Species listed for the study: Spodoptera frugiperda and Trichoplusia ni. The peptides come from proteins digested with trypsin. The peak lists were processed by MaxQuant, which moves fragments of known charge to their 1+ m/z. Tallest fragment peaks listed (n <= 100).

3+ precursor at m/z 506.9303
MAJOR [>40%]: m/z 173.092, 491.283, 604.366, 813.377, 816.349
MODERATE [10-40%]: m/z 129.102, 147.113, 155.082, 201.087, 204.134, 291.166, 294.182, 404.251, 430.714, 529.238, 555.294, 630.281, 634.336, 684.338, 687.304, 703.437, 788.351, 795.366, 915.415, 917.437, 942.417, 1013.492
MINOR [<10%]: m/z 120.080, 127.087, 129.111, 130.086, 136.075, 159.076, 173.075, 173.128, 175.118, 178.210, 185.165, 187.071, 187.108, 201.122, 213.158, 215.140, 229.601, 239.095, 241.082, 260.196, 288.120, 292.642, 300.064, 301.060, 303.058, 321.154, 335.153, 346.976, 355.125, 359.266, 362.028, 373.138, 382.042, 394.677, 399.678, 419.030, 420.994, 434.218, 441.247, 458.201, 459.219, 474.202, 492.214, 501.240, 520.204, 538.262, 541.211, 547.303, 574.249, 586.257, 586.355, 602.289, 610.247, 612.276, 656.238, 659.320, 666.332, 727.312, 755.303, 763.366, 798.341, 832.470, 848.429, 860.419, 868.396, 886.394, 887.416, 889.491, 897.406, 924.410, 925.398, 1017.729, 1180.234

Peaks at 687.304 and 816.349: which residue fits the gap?
Here the gap is 129.045, a match for glutamate (E) with its residue mass of 129.043.

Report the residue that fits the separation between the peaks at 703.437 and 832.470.
Subtraction gives 129.033, which matches the residue mass of glutamate (E) (129.043).

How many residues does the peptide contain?
Peptide length = 15 residues.

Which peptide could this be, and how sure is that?
GRDEATGEVLSLSGK, probability 99%

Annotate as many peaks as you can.
y1-H2O = 129.102, y1-NH3 = 130.086, y1 = 147.113, int AT-H2O = 155.082, int TG = 159.076, int AT = 173.092, int LS-CO = 173.128, int VL-CO = 185.165, int GE = 187.071, y2-NH3 = 187.108, int EA = 201.087, int LS = 201.122, y2 = 204.134, int VL = 213.158, b4²⁺ = 229.601, int TGE = 288.120, y3 = 291.166, b7-H2O²⁺ = 335.153, b8-H2O²⁺ = 399.678, y4 = 404.251, b4 = 458.201, y5 = 491.283, a5 = 501.240, b5 = 529.238, y6-H2O = 586.355, a6 = 602.289, y6 = 604.366, b6-H2O = 612.276, b6 = 630.281, b7 = 687.304, y7 = 703.437, a8 = 788.351, b8-H2O = 798.341, b8 = 816.349, y8 = 832.470, a9 = 887.416, y9 = 889.491, b9-H2O = 897.406, b9 = 915.415

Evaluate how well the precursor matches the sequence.
The m/z should be 506.9301 in theory, so the error is +0.3 ppm.